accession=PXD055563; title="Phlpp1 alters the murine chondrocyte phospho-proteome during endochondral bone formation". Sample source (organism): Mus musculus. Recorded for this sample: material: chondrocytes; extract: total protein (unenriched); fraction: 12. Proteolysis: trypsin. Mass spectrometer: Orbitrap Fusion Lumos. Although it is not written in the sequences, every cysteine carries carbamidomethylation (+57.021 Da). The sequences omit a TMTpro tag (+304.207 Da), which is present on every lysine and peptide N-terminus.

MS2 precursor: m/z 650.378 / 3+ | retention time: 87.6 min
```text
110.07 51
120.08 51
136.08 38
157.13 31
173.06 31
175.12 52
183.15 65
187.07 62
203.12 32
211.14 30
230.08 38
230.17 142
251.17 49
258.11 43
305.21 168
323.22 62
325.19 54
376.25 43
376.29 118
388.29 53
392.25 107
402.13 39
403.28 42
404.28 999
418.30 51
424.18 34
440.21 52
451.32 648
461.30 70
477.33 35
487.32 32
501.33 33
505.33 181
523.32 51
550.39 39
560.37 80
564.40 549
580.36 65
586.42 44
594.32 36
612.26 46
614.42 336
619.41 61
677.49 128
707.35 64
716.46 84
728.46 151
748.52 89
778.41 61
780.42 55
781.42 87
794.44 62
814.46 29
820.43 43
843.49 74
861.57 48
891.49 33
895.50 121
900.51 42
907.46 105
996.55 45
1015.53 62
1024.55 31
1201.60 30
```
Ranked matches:
#1 VPINDGN[Deamidated]GEAILK, confident, 99%
Elemental formula: C74[13C]14H147N17[15N]4O27
Monoisotopic mass: 1948.1126 Da
Bonds covered: 11 of 12
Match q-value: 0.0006
Protein's organism: Bos taurus
Labelled peaks: 451.32 -> y1; 564.40 -> y2; 677.49 -> y3; 748.52 -> y4; 404.28 -> b1; 501.33 -> b2; 614.42 -> b3; 728.46 -> b4; 843.49 -> b5; 900.51 -> b6; 1015.53 -> b7; 1201.60 -> b9; 376.29 -> a1; 586.42 -> a3; 173.06 -> int(DG); 183.15 -> int(PI-CO); 187.07 -> int(GE); 211.14 -> int(PI); 230.08 -> int(ND); 258.11 -> int(GEA); 325.19 -> int(PIN); 402.13 -> int(NDGN[Deamidated]); 440.21 -> int(PIND); 612.26 -> int(PINDGN[Deamidated]); 305.21 -> tag ion